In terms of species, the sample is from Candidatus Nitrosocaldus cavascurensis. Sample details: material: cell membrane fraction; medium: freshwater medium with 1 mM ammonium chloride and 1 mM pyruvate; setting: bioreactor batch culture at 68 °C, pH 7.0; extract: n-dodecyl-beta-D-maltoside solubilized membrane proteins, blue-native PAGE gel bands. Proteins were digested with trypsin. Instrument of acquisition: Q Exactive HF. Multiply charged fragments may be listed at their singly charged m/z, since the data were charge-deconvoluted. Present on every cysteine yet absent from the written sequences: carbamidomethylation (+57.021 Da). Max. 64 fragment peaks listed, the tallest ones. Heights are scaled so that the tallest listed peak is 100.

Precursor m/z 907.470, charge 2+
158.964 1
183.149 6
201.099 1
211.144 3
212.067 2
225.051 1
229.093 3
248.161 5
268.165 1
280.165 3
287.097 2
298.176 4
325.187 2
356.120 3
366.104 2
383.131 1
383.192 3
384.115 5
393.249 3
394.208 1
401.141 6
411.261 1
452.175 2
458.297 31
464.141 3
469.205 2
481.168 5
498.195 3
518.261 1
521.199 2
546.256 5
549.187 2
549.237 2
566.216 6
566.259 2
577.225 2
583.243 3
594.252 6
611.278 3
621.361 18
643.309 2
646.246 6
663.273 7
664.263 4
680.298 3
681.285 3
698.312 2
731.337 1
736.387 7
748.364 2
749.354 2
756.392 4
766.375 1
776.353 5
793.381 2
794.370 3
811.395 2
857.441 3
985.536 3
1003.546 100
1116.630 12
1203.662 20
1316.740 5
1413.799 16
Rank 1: GDNNPISIPGIDYPITK
Probability correct: 0.99
Modifications: none
Fragment ions:
158.964 1 unassigned
183.149 6 internal PI-CO
201.099 1 internal NN-CO
211.144 3 internal PI
212.067 2 unassigned
225.051 1 unassigned
229.093 3 internal NN
248.161 5 y2
268.165 1 internal IPG
280.165 3 internal PIS-H2O
287.097 2 b3
298.176 4 internal PIS
325.187 2 internal NPI
356.120 3 unassigned
366.104 2 unassigned
383.131 1 b4-H2O
383.192 3 internal PGID
384.115 5 b4-NH3
393.249 3 unassigned
394.208 1 unassigned
401.141 6 b4
411.261 1 internal PISI
452.175 2 unassigned
458.297 31 y4
464.141 3 unassigned
469.205 2 unassigned
481.168 5 b5-NH3
498.195 3 b5
518.261 1 unassigned
521.199 2 unassigned
546.256 5 internal PGIDY
549.187 2 unassigned
549.237 2 unassigned
566.216 6 unassigned
566.259 2 unassigned
577.225 2 unassigned
583.243 3 unassigned
594.252 6 b6-NH3
611.278 3 b6
621.361 18 y5
643.309 2 internal PGIDYP
646.246 6 unassigned
663.273 7 unassigned
664.263 4 unassigned
680.298 3 b7-H2O
681.285 3 b7-NH3
698.312 2 b7
731.337 1 unassigned
736.387 7 y6
748.364 2 unassigned
749.354 2 unassigned
756.392 4 unassigned
766.375 1 unassigned
776.353 5 unassigned
793.381 2 b8-H2O
794.370 3 b8-NH3
811.395 2 b8
857.441 3 unassigned
985.536 3 y9-H2O
1003.546 100 y9
1116.630 12 y10
1203.662 20 y11
1316.740 5 y12
1413.799 16 y13